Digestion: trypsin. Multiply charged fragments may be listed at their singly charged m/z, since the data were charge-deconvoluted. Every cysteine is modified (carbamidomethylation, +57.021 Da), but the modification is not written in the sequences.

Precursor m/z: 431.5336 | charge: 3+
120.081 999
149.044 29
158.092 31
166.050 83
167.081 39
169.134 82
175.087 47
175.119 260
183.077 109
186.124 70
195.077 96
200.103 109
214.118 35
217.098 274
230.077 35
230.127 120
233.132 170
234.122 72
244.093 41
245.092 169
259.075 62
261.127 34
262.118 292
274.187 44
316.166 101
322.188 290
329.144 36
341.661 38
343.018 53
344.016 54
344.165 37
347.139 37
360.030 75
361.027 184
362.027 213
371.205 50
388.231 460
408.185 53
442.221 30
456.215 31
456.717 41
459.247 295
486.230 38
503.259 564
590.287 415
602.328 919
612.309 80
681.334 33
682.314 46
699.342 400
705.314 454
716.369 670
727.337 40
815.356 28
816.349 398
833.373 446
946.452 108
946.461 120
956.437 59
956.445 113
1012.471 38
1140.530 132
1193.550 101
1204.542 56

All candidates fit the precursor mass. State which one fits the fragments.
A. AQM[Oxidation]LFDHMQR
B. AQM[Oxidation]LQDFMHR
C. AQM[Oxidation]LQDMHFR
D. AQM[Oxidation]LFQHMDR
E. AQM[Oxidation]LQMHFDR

Chosen: C (AQM[Oxidation]LQDMHFR).

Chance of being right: 0.99
Assignments:
- 120.081: F immonium
- 705.314: y5
- 833.373: y6
- 590.287: y4
- 459.247: y3
- 322.188: y2
- 175.119: y1
- 230.127: y3^2+
- 200.103: b2
- 183.077: b2-17
- 946.452: y7
- 408.185: y6-18^2+
- 347.139: b3
- 158.092: y1-17
- 442.221: y3-17
- 815.356: y6-18